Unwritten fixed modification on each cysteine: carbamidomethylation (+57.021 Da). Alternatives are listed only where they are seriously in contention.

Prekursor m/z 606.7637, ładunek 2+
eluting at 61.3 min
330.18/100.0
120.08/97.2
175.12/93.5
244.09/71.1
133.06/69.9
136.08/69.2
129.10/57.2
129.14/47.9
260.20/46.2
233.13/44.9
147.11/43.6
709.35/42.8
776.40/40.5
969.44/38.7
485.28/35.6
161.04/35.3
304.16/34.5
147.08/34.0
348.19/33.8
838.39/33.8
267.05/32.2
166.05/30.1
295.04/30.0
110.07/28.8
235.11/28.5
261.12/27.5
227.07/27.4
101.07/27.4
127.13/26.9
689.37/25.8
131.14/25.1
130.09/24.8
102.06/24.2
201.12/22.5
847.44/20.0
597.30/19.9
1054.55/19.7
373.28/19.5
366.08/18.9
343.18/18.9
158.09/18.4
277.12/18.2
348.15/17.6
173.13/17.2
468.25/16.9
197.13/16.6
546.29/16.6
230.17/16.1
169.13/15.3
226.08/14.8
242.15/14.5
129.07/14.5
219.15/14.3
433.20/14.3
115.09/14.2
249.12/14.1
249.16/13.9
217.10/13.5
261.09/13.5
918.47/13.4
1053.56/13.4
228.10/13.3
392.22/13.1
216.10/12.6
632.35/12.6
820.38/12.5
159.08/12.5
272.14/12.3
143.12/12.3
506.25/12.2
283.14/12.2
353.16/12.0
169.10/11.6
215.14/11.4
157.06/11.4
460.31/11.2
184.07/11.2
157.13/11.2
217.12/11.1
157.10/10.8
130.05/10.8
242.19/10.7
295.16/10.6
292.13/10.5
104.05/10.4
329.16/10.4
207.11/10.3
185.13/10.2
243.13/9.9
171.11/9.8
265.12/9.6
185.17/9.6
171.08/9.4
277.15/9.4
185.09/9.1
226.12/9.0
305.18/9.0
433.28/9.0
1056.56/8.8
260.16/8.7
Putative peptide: DQMEYIEER
Assignment confidence: low
Competing matches: DQMEYLEER - low
Labelled peaks under the best match: y_1 (175.12), y_2 (304.16), y_3 (433.20), y_4 (546.29), y_5 (709.35), y_6 (838.39), y_7 (969.44), b_2 (244.09), y_1-NH3 (158.09), y_6-H2O (820.38), b_2-H2O (226.08), b_2-NH3 (227.07), a_2 (216.10), immonium Q (101.07), immonium E (102.06), immonium M (104.05), immonium Y (136.08)

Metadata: Species of origin: Arabidopsis thaliana. Experimental condition: genotype: FER-GFP transgenic; treatment: FER-GFP pull-down. Protease: trypsin. For these measurements the instrument was Q Exactive Plus and fragmentation was done by HCD.